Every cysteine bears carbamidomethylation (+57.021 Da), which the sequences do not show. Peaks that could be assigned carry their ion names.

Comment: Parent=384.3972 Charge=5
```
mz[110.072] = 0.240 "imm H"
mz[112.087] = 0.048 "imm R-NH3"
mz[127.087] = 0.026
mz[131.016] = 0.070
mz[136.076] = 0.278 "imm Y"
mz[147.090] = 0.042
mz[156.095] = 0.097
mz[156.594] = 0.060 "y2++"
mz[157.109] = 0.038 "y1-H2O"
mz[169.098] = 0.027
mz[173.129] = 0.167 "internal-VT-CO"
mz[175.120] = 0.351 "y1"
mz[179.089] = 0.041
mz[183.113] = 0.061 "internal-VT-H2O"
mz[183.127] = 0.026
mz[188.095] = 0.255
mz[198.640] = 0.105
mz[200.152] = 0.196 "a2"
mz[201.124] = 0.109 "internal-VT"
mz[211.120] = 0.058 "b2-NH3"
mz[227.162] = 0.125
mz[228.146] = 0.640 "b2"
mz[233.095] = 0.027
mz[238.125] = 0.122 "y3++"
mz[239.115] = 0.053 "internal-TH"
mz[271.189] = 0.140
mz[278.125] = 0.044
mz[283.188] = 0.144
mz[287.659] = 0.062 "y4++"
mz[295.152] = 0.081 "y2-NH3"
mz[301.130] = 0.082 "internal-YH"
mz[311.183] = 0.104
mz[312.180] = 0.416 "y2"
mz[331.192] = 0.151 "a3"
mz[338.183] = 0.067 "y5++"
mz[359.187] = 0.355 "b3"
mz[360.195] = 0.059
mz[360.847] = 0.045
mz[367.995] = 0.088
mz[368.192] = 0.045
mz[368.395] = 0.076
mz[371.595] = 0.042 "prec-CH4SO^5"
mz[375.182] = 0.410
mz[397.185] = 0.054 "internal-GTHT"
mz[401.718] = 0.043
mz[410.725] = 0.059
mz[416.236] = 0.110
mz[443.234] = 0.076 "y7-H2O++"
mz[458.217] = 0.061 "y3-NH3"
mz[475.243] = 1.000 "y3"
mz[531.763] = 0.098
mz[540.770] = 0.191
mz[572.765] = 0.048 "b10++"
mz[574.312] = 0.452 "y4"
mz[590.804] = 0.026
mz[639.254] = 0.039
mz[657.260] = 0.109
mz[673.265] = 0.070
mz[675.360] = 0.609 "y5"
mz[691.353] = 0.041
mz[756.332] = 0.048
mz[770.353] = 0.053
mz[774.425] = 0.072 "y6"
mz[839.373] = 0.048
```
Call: RAMLGTHTM(ox)EVTVYHR
Match probability: 0.65
Alternatives: RAM(ox)LGTHTMEVTVYHR [0.30]
Measured neutral mass: 1916.950 Da

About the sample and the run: Taxon: Homo sapiens. Ion dissociation was performed by HCD.